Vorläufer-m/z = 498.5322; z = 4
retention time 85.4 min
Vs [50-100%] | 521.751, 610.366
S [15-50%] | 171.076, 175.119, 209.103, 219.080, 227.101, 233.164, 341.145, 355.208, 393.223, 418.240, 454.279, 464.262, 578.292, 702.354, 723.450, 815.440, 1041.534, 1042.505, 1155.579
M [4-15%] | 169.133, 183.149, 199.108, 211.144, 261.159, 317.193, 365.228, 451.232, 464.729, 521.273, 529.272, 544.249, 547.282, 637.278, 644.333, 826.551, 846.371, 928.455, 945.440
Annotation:
- 610.37: y6
- 355.21: y3
- 1155.58: b10
- 578.29: b10++
- 723.45: y7
- 393.22: int GVVH
- 341.15: int PEN
- 702.35: int PVYRGE
- 1041.53: b9
- 815.44: b7
- 454.28: y4
- 521.27: b9++
- 183.15: a2
- 211.14: b2
Shortlist: {"LPVYRGEPENIIGVVHAK": "fairly high, 90%"}
PTMs: none
Monoisotopic mass: 1990.1000 Da
Precursor error: -0.2 ppm
Share of listed intensity explained: 46%
Bond coverage: 8 of 17
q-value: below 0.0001
From protein: CBS domain protein (SPO1631, Q5LSY3)

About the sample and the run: The study's record names Alteromonas macleodii and Ruegeria pomeroyi DSS-3. Experimental condition: strain: DSS-3; material: cells; medium: acetate. For digestion, trypsin was used. The instrument was Orbitrap Fusion.